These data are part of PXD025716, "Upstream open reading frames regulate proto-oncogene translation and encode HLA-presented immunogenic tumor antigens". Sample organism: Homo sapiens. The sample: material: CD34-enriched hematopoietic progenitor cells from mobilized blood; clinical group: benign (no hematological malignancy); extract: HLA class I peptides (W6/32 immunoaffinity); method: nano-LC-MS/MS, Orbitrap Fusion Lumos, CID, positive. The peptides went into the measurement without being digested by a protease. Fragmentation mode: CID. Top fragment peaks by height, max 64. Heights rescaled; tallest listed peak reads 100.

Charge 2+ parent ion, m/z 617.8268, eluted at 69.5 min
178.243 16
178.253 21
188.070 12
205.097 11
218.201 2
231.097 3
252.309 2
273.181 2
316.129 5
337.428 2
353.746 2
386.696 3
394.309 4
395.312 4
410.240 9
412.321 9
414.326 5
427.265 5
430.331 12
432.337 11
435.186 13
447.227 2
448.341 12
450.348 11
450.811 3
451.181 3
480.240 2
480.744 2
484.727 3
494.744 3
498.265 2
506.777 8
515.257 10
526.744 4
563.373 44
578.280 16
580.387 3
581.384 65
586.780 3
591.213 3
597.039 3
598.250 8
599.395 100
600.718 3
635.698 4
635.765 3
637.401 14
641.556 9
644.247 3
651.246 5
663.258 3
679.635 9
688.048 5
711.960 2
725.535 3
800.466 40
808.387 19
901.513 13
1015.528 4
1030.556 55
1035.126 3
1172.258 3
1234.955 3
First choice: KLANPLYTEW 99%
Theoretical neutral mass: 1233.6394 Da
Precursor mass error: -0.3 ppm
Intensity explained: 30%
Bonds covered: 5 of 9
Precursor neutral mass: 1233.639 Da
Order taken from the database: K1-N4, P5-L6
Assigned peaks: 205.097 y1, 316.129 y2-H2O, 410.240 b4-NH3, 427.265 b4, 435.186 y3, 506.777 b9-H2O++, 598.250 y4, 637.401 b6, 800.466 b7, 808.387 y6, 901.513 b8, 1030.556 b9